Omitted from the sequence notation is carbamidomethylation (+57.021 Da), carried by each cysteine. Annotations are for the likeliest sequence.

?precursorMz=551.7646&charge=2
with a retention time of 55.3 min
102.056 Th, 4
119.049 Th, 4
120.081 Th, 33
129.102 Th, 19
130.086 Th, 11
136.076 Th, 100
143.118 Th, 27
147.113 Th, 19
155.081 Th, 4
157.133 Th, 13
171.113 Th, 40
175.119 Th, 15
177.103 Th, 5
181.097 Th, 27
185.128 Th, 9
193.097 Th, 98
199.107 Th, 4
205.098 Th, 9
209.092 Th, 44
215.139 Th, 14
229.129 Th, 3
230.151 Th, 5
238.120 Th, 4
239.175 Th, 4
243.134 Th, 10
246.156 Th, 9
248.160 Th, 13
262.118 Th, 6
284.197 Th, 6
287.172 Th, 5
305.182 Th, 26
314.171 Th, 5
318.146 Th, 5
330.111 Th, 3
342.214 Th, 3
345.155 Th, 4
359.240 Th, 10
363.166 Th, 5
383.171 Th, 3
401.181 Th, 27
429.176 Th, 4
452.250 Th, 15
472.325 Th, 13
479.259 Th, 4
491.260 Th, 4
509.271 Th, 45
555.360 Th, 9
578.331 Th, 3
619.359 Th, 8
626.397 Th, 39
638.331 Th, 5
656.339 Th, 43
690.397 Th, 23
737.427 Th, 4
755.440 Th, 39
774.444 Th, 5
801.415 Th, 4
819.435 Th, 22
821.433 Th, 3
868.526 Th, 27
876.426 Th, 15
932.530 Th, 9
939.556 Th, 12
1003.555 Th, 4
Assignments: 102.056 -> a1; 120.081 -> imm(F); 129.102 -> y1-18; 130.086 -> y1-17; 136.076 -> imm(Y); 147.113 -> y1; 199.107 -> a2; 209.092 -> b2-18; 230.151 -> y2-18; 248.160 -> y2; 262.118 -> internal GFG; 287.172 -> y3-18; 305.182 -> y3; 318.146 -> internal PGY; 363.166 -> internal GFGT; 429.176 -> b4-18; 452.250 -> y4; 491.260 -> y5-18; 509.271 -> y5; 638.331 -> y6-18; 656.339 -> y6; 876.426 -> y8
Leading candidate: EPGYFGFGTK (almost certain)
Modified residues: none | Chemical formula: C53H71N11O15 | Calculated monoisotopic mass: 1101.5131 Da | Mass error: +1.4 ppm | Explained intensity: 42% | Cleavages seen: 7 of 9 | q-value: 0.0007 | Precursor neutral mass: 1101.515 Da | Residues whose order the peaks leave open: E1-P2, G3-Y4
Likely also present: VALEAM[+15.9949]ILAR/2 at m/z 551.82, with 171.113 -> b2; 175.119 -> y1; 246.156 -> y2; 284.197 -> b3; 359.240 -> y3; 472.325 -> y4; 619.359 -> y5; 690.397 -> y6; 819.435 -> y7; 1003.555 -> y9

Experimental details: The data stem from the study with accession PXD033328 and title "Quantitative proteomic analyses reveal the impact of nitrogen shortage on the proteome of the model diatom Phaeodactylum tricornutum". The sample originates from Phaeodactylum tricornutum. Sample details: strain: Pt1 CCMP2561; material: cells; time: 7 days. Cleaved with trypsin. The instrument was Q Exactive HF, and the fragmentation method was HCD.